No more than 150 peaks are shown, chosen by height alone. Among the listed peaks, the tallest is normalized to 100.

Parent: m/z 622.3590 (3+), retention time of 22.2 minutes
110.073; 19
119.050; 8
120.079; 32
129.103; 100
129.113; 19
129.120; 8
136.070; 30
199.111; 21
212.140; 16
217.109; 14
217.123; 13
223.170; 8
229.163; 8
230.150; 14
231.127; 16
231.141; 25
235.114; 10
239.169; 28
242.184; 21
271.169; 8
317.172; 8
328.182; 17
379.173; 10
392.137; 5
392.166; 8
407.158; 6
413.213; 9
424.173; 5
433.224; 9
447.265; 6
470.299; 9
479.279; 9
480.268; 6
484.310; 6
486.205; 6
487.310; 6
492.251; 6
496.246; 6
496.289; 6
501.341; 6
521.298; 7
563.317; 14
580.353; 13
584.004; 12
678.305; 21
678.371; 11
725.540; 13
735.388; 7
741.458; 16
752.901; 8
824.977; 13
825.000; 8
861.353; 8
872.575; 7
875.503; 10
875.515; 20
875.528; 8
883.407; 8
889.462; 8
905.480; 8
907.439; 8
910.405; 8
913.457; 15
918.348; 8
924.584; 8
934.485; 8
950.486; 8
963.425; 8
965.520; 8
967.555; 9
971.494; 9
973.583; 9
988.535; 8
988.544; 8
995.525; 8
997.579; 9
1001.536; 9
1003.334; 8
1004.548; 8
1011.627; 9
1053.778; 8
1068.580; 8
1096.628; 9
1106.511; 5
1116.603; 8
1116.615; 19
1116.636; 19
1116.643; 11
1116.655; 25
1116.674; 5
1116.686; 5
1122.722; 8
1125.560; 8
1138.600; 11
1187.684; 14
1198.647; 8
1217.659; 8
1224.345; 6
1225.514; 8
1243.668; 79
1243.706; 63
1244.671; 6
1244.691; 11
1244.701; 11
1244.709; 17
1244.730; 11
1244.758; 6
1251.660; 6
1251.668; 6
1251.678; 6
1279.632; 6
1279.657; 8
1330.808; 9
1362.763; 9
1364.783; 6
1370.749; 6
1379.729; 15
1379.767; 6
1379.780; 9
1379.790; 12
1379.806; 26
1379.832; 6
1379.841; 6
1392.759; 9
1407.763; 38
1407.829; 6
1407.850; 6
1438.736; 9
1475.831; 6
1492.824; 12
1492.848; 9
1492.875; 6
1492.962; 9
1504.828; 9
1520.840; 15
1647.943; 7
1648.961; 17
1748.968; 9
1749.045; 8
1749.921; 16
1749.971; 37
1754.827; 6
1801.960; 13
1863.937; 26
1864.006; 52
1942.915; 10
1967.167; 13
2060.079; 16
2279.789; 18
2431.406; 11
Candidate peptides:
1) KLLRTLFEDAGYLKTP | very strong, 99%
Mods: none; Mass error: +5.0 ppm; Share of listed intensity explained: 18%; Bond coverage: 9 of 15; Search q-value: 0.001; Protein: N-acetylglucosamine-1-phosphotransferase subunit gamma (GNPTG, Q9UJJ9); Position in protein: 207-222
Assignments: b12 (1407.763) | b15 (1749.971) | imm(F) (120.079) | b2 (242.184) | y2-H2O (199.111) | imm(R) (129.113) | b14 (1648.961) | y3-NH3 (328.182) | b13 (1520.840) | b10 (1187.684) | b14++ (824.977) | y2 (217.123) | y13-H2O (1492.824) | b11 (1244.691) | b9 (1116.643) | y6 (678.371) | b15++ (875.503) | a13 (1492.848) | b7 (872.575) | a12 (1379.767)

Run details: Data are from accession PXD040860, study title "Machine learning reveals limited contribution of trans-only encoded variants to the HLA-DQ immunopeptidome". Source organism: Homo sapiens. Sample conditions: run type: fraction series; strain: IHW09004; material: HLA-homozygous B lymphoblastoid cells; medium: RPMI with 15% fetal bovine serum and sodium pyruvate; extract: HLA-DQ-bound peptides (SPVL3 antibody affinity eluate); fraction: RP-HPLC fraction 24. Peptides analyzed as is, no protease digest. The peptides were measured on TripleTOF 5600.